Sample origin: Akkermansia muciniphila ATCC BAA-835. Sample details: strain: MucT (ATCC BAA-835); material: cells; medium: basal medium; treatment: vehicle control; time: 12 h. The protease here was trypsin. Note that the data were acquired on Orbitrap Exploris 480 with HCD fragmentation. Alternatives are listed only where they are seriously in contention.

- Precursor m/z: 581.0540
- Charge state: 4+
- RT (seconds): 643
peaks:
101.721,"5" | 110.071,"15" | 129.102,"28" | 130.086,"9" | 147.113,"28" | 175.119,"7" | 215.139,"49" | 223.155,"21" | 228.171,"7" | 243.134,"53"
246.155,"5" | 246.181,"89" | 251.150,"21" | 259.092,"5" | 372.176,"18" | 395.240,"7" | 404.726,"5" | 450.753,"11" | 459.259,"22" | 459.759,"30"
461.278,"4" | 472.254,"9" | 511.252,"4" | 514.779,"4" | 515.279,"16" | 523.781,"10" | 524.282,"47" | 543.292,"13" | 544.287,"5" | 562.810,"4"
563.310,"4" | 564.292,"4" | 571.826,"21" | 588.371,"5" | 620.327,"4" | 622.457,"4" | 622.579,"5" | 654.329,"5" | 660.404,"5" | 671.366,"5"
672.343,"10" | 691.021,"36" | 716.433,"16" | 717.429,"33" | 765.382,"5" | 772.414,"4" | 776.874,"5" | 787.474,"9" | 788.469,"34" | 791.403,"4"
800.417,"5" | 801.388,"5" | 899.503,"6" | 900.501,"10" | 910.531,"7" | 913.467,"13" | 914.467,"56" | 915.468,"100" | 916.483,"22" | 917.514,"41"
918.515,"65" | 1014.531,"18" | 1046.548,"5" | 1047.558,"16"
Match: HLPGVKHC[Propionamide]DVNIEHKAPEAR [35%]; alternatively something else [65%]
What each peak is:
691.021: y18^3+
916.483: b16-H2O^2+
223.155: a2
251.150: b2
110.071: immonium H
543.292: y5
472.254: y4
175.119: y1
776.874: y13^2+
246.155: y2
404.726: y7^2+
791.403: y7-NH3